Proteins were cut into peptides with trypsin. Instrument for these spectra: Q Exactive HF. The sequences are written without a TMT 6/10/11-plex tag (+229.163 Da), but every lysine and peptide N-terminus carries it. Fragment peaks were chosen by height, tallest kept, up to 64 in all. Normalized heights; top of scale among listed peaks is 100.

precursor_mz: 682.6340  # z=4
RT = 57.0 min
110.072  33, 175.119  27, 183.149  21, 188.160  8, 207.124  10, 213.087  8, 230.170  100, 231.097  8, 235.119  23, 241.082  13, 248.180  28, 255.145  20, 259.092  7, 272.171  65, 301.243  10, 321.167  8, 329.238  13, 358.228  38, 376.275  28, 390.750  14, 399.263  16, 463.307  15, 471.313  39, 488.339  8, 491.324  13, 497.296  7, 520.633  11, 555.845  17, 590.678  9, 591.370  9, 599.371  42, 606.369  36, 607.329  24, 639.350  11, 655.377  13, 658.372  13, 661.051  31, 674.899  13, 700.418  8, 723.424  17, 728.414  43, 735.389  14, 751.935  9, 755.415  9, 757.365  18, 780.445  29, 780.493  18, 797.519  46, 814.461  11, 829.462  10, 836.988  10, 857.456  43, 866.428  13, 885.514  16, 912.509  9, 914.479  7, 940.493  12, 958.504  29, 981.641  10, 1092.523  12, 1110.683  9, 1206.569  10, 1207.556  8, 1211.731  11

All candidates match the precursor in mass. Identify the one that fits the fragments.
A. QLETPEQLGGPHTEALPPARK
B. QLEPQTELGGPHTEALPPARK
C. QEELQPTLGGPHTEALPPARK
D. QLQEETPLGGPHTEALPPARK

Option: D; peptide: QLQEETPLGGPHTEALPPARK. Match counts for b and y ions: 17 for A, 17 for B, 17 for C and 23 for D.

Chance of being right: 99%
Matched peaks:
mz,ion
376.275,y1 +K
797.519,y5
399.263,y5^2
981.641,y7 +AL
491.324,y7^2
1110.683,y8 +E
555.845,y8^2
1211.731,y9 +T
606.369,y9^2
674.899,y10^2 +H
723.424,y11^2 +P
751.935,y12^2 +G
780.445,y13^2 +G
520.633,y13^3
836.988,y14^2 +L
885.514,y15^2 +P
590.678,y15^3
358.228,b1 +Q
471.313,b2 +L
599.371,b3 +Q
728.414,b4 +E
857.456,b5 +E
958.504,b6 +T
780.493,y5-NH3
390.750,y5-NH3^2
940.493,b6-H2O
700.418,a4
829.462,a5
207.124,int PH-CO
213.087,int ET-H2O
231.097,int ET
235.119,int PH
241.082,int EE-H2O
259.092,int EE
110.072,immonium H
230.170,whole tag